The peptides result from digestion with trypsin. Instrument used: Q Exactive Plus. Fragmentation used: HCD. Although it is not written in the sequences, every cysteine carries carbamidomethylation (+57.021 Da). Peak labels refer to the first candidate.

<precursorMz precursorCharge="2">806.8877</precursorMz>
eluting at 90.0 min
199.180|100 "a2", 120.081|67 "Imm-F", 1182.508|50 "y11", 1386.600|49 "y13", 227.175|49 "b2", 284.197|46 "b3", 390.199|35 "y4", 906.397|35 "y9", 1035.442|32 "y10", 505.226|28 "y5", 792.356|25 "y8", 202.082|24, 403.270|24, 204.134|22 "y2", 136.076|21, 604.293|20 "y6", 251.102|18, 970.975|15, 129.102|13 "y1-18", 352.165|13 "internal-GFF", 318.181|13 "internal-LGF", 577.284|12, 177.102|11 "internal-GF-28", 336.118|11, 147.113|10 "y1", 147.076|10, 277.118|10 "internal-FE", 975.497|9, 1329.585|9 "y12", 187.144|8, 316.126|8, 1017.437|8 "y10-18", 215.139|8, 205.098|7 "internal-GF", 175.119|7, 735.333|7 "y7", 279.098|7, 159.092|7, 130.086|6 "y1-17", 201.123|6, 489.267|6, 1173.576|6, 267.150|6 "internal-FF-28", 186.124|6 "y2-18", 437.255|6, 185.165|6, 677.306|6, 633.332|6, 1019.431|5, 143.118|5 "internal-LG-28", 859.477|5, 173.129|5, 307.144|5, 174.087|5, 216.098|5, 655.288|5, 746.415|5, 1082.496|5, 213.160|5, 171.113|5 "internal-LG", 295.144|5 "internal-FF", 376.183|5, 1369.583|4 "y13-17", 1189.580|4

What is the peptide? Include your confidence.
ILGFFENGMVN[Deamidated]GEGK (confidence 99%)

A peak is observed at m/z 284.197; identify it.
At m/z 284.197: b3, corresponding to the first 3 residues (ILG), charge 1+.

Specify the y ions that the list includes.
y1, y2, y4, y5, y6, y7, y8, y9, y10, y11, y12 and y13.

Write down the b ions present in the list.
b2 and b3.

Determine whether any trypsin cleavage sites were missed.
No missed sites.